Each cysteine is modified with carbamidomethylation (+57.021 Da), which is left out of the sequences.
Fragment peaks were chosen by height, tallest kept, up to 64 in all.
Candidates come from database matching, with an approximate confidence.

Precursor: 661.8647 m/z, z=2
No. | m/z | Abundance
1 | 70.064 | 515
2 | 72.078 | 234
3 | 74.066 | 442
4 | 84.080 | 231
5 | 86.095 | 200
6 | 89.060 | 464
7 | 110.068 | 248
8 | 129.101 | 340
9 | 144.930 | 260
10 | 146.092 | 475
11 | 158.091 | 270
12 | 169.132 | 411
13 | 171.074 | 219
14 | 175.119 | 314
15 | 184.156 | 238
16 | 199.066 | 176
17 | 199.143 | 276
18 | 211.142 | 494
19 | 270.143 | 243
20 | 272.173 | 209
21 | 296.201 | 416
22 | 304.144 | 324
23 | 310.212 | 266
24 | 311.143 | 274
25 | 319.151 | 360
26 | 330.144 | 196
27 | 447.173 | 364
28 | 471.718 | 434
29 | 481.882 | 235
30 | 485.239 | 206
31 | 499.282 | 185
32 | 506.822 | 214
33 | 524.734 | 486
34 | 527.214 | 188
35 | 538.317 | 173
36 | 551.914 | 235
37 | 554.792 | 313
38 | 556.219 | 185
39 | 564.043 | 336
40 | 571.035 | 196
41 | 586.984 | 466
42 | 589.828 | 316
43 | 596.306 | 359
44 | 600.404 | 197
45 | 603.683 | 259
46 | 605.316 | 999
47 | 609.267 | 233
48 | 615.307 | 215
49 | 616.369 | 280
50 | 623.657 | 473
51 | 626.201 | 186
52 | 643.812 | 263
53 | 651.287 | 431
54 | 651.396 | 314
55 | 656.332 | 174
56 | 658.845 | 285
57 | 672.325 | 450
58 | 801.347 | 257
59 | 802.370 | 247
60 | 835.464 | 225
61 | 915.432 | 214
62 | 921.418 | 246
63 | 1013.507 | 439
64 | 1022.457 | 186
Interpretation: IPVVLEPKPDES (prob. 99%)
Mods: none
Monoisotopic mass: 1321.7129 Da
Error: +1.4 ppm
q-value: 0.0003
Precursor neutral mass: 1321.715 Da
What each peak is:
- 447.173: y4
- 672.325: y6
- 801.347: y7
- 1013.507: y9
- 605.316: y11^2+
- 211.142: b2
- 310.212: b3
- 651.396: b6
- 596.306: y11-H2O^2+
- 538.317: int(PVVLE)
- 70.064: immonium P
- 72.078: immonium V
- 84.080: immonium K-NH3
- 86.095: immonium L/I

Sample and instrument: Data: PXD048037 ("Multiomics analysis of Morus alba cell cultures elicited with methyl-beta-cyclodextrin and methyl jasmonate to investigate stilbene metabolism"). Species of origin: Morus alba. The sample: material: suspension culture cells; extract: total protein, phenol extraction, tryptic digest. Protease used: trypsin. Acquired on 6550 iFunnel Q-TOF LC/MS with CID.